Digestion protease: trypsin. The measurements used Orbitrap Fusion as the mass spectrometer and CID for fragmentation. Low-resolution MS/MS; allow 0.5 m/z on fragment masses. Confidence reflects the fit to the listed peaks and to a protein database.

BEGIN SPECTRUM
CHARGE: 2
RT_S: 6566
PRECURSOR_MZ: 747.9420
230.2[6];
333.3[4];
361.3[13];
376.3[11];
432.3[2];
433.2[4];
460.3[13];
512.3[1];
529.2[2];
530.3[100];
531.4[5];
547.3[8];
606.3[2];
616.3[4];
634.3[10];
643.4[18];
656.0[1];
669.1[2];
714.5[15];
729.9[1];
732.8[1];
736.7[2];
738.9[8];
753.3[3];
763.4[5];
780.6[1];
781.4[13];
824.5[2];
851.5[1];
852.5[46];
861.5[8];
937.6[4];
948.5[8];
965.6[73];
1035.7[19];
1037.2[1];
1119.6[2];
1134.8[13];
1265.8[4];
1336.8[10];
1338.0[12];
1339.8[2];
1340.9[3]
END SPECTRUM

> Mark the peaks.
  376.3 y1
  433.2 y2
  530.3 y3
  643.4 y4
  714.5 y5
  861.5 y6
  948.5 y7
  1035.7 y8
  1134.8 y9
  361.3 b1
  460.3 b2
  547.3 b3
  634.3 b4
  781.4 b5
  852.5 b6
  965.6 b7
  1119.6 b9
  512.3 y3-H2O
  529.2 b3-H2O
  616.3 b4-H2O
  763.4 b5-H2O
  333.3 a1
  432.3 a2
  606.3 a4
  753.3 a5
  937.6 a7
  738.9 p-H2O 2+
  531.4 y3 13C

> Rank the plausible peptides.
* (tmt)-MVSSFALPGK(tmt)	99%

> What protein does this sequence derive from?
77 kDa echinoderm microtubule-associated protein (PAPYR_3191, A0ABQ8UN01), residues 431 to 440.